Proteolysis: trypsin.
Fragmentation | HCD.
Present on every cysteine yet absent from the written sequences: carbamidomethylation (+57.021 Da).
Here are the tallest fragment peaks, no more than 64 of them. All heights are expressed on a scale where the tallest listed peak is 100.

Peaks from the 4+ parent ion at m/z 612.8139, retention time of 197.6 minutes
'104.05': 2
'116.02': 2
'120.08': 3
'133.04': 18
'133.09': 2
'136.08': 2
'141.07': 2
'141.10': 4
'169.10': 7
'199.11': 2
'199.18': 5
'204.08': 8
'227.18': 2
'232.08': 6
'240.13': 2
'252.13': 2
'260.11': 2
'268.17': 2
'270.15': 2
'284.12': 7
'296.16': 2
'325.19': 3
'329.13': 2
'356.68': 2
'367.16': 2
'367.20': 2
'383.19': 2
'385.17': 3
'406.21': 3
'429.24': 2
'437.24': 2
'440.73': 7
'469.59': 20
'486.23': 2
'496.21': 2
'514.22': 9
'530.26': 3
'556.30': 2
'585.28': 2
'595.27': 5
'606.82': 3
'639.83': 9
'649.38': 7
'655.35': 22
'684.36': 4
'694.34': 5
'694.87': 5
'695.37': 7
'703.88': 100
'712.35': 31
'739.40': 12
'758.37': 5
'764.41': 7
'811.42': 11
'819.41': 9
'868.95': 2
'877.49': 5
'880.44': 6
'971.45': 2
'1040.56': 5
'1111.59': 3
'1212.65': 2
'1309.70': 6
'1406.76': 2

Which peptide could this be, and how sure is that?
- VPADTEVVCAPPTAYIDFARQK (99%)

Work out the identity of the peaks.
120.08	imm F
133.04	imm C(cam)
136.08	imm Y
141.10	PA-CO internal
169.10	PA internal
199.11	PT internal
204.08	CA-CO internal
232.08	CA internal
252.13	PTA-H2O internal
260.11	VC internal
268.17	b3
270.15	PTA internal
284.12	PAD internal
296.16	PPT internal
325.19	y5(2+)
329.13	CAP internal
367.20	APPT internal
383.19	b4
385.17	PADT internal
429.24	TEVV internal
437.24	y11(3+)
469.59	y12(3+)
514.22	PADTE internal
530.26	PPTAY internal
556.30	y9(2+)
595.27	b6-H2O
606.82	y10(2+)
649.38	y5
655.35	y11(2+)
684.36	a7
694.34	b7-H2O
694.87	y12-H2O(2+)
695.37	y12-NH3(2+)
703.88	y12(2+)
712.35	b7
739.40	y13(2+)
764.41	y6
811.42	b8
819.41	y14(2+)
868.95	y15(2+)
877.49	y7
971.45	b9
1040.56	y8
1111.59	y9
1212.65	y10
1309.70	y11
1406.76	y12